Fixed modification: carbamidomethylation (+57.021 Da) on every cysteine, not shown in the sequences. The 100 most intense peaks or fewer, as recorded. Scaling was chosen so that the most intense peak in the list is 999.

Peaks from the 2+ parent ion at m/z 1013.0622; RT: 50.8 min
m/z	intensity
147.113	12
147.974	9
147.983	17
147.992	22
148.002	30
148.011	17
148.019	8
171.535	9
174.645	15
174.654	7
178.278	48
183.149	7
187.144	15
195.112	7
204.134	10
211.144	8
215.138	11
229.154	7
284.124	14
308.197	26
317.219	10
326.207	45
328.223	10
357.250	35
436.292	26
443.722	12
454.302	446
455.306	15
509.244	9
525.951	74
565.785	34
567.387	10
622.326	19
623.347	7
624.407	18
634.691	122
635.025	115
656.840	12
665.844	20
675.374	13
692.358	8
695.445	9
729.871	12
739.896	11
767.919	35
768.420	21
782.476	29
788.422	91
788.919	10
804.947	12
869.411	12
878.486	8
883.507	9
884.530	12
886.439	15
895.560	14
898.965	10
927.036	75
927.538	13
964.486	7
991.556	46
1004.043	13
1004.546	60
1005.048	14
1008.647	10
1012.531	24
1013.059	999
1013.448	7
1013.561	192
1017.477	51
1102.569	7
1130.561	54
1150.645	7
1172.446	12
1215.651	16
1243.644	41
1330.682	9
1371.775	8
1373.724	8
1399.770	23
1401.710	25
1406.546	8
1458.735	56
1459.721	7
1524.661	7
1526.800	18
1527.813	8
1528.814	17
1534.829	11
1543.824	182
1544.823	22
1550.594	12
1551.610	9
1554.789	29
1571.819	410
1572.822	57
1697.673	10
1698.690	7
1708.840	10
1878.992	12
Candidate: (carb)-ELRASTNAMLISAGLPPLK - fair
Neutral mass: 2024.110 Da
Peak assignments:
147.113	y1
183.149	int(LP-CO)
195.112	int(PP)
211.144	int(LP)
308.197	int(LPP)
357.250	y3
436.292	y4-H2O
454.302	y4
455.306	y4+i
509.244	b9^2
565.785	b10^2
567.387	y5
622.326	b11^2
624.407	y6
656.840	b12-H2O^2
665.844	b12^2
692.358	b13-H2O^2
695.445	y7
729.871	b14^2
782.476	y8
869.411	b8-NH3
886.439	b8
895.560	y9
927.036	y18^2
927.538	y18^2+i
1004.546	precursor-NH3^2
1005.048	precursor-NH3^2+i
1008.647	y10
1013.059	precursor^2
1013.561	precursor^2+i
1017.477	b9
1102.569	a10
1130.561	b10
1215.651	a11
1243.644	b11
1330.682	b12
1373.724	a13
1401.710	b13
1458.735	b14
1543.824	a15
1544.823	a15+i
1554.789	b15-NH3
1571.819	b15
1572.822	b15+i

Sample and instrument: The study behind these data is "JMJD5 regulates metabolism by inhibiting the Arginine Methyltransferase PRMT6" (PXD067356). Organisms in this study: Homo sapiens and Mus musculus. The sample: genotype: JMJD5 catalytically dead mutant. The protease used was trypsin. Peptides were fragmented with HCD and the spectra were recorded on Orbitrap Fusion Lumos.